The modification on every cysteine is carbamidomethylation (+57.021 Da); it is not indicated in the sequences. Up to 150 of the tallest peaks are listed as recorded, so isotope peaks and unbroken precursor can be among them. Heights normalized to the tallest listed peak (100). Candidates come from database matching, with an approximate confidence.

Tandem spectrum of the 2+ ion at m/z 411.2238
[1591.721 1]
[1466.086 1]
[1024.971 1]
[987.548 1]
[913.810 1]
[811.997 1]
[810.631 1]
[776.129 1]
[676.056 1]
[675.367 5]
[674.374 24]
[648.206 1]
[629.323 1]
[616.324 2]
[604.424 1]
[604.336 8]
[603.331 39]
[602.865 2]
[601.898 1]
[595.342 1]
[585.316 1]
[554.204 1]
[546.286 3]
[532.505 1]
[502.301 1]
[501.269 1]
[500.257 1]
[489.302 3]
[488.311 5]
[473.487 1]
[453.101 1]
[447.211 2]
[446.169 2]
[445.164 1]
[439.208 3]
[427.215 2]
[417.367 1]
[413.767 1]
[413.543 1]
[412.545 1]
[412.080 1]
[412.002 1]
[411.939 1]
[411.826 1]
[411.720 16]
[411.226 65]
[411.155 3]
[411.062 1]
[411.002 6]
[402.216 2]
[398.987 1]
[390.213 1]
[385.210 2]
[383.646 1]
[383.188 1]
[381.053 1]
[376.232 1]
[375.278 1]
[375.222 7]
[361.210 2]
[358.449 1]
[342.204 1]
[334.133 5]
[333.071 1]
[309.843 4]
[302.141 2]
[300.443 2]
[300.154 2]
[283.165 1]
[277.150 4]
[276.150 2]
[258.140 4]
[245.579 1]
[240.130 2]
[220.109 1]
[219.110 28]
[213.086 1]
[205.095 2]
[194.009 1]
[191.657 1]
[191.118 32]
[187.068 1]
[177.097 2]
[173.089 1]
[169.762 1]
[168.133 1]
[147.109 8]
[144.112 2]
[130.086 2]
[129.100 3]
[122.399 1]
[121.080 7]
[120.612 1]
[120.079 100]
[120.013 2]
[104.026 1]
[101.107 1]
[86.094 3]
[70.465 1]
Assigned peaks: [(276.150, "y2"), (375.222, "y3"), (488.311, "y4"), (603.331, "y5"), (674.374, "y6"), (219.110, "b2"), (334.133, "b3"), (546.286, "b5"), (129.100, "y1-H2O"), (130.086, "y1-NH3"), (258.140, "y2-H2O"), (585.316, "y5-H2O"), (191.118, "a2"), (402.216, "precursor-H2O 2+"), (300.154, "internal ADL"), (86.094, "L/I immonium"), (101.107, "K immonium"), (120.079, "F immonium"), (604.336, "y5 isotope")]
Candidates:
  FADLVEK, 0.99
Modifications: none
Chemical formula: C38H60N8O12
Precursor mass error: -0.0 ppm
Bond coverage: 5 of 6
Protein: aldehyde dehydrogenase (NAD(+)) (L484_014994, W9RMT5)

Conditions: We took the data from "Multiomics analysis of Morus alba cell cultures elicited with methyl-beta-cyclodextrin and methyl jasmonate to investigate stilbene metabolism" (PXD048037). Sample organism: Morus alba. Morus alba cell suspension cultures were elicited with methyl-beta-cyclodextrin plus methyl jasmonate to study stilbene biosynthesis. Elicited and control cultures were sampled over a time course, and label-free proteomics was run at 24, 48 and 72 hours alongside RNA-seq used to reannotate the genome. Experimental condition: material: suspension culture cells; extract: total protein, phenol extraction, tryptic digest. The proteins had been digested by trypsin. Instrument: 6550 iFunnel Q-TOF LC/MS; fragmentation: CID.